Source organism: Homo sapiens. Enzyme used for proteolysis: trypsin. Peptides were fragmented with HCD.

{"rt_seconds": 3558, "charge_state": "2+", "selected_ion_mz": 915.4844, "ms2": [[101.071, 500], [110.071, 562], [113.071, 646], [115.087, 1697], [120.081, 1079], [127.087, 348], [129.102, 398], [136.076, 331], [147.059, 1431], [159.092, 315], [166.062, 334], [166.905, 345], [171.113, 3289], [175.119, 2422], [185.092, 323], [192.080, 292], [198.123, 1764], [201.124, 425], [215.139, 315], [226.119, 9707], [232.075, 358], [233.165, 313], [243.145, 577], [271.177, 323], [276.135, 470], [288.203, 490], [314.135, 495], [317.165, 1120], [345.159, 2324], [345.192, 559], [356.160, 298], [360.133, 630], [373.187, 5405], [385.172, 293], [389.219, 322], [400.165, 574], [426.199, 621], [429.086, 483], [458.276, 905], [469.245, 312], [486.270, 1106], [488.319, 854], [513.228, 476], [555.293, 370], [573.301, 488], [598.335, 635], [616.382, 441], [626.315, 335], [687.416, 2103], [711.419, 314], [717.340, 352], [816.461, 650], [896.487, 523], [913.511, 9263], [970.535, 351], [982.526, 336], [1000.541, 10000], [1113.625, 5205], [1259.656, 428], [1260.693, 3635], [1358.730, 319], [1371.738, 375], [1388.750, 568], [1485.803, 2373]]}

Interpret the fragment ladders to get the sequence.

For the precursor at m/z 915.4844 in charge state 2+, the neutral mass is 1828.954 Da.

The y ions, taken from the C-terminus, build up from water plus a proton (19.018):
y1 175.119: +156.101 = R
y2 288.203: +113.084 = L/I
y4 488.319: +200.116 = a gap that may be L/I + S, or T + V (this step gives no order)
y5 616.382: +128.063 = Q
y6 687.416: +71.034 = A
y7 816.461: +129.045 = E
y8 913.511: +97.050 = P
y9 1000.541: +87.030 = S
y10 1113.625: +113.084 = L/I
y11 1260.693: +147.068 = F
y12 1388.750: +128.057 = Q
y13 1485.803: +97.053 = P
Whole peptide (MH+) minus the last y ion: 344.16 = a gap, left open

From a start of one proton (1.007), the b ions read from the N-terminal end:
b 345.159: +344.152 = a gap, left open
b 717.340: +372.181 = a gap, left open

From these steps alone: <344.152>PQFLSPEAQ<200.116>LR. Read L as L or I.

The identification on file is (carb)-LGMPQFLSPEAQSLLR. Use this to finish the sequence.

The gap of 344.152 is (carb)-LGM, calculated 344.152.
The gap of 200.116 is SL, calculated 200.116.
The peptide's calculated mass is 1828.951 Da.

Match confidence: very high, 99%
Explained peaks: y9 = 1000.54, internal-PQ = 226.12, y8 = 913.51, internal-PQF = 373.19, y10 = 1113.63, y11 = 1260.69, y1 = 175.12, y13 = 1485.80, b3 = 345.16, y6 = 687.42, internal-PQ-CO = 198.12, a3 = 317.17, internal-PQFL = 486.27, imm F = 120.08, y4 = 488.32, y7 = 816.46, internal-PEAQ = 426.20, y12 = 1388.75, y8-NH3 = 896.49, imm Q = 101.07, internal-SPE = 314.14, y2 = 288.20, internal-PQFLS = 573.30, internal-PEAQS = 513.23, internal-QF = 276.14, y5 = 616.38, internal-LS = 201.12, a1 = 129.10, y12-NH3 = 1371.74, b6 = 717.34, y9-H2O = 982.53, internal-PEAQSL = 626.32, y2-NH3 = 271.18, internal-SP = 185.09, internal-QFL = 389.22, internal-SPEA = 385.17